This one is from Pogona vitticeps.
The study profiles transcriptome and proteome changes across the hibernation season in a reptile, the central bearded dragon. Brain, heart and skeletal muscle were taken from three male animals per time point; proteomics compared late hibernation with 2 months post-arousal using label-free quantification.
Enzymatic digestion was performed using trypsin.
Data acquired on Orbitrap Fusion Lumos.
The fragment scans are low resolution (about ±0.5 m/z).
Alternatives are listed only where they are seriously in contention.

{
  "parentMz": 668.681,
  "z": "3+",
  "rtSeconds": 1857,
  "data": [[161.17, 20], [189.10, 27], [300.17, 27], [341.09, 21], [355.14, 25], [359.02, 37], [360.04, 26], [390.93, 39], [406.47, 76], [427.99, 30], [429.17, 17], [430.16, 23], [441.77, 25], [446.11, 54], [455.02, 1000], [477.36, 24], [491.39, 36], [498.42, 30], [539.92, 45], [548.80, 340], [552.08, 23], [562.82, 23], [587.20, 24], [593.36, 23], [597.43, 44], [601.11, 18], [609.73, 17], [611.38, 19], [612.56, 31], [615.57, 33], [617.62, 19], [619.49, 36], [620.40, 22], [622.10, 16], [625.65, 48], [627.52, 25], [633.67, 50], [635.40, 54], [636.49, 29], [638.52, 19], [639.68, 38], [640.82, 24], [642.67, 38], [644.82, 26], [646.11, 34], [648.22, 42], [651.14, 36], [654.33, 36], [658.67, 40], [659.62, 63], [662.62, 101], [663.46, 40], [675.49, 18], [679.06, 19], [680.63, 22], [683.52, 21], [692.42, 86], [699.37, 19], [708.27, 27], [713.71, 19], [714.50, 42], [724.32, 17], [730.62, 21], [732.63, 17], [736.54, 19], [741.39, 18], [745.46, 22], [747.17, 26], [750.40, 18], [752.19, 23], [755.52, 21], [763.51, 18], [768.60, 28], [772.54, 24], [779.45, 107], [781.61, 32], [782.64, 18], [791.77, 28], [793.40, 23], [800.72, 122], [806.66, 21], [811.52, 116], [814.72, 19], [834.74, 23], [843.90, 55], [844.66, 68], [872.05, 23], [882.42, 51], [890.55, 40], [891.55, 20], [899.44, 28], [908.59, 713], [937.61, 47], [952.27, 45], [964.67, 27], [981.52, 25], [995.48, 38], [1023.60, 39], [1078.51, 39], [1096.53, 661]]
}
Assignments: a2 = 161.17 | b2 = 189.10 | b3-H2O = 300.17 | y8++ = 455.02 | b10++ = 548.80 | parent-H2O+++ = 662.62 | y6 = 714.50 | b7 = 745.46 | y14++ = 800.72 | y7 = 811.52 | b8 = 882.42 | y8-H2O = 890.55 | y8-H2O 13C = 891.55 | y8 = 908.59 | b9 = 981.52 | y9 = 1023.60 | b10 = 1096.53
Sequence: TSESPSRHVDPPVQRSPK
Match probability: 99%
Formula: C84H138N28O29
Monoisotopic mass: 2003.0185 Da
Share of listed intensity explained: 56%
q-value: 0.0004
Species: Pogona vitticeps
Observed mass: 2003.021 Da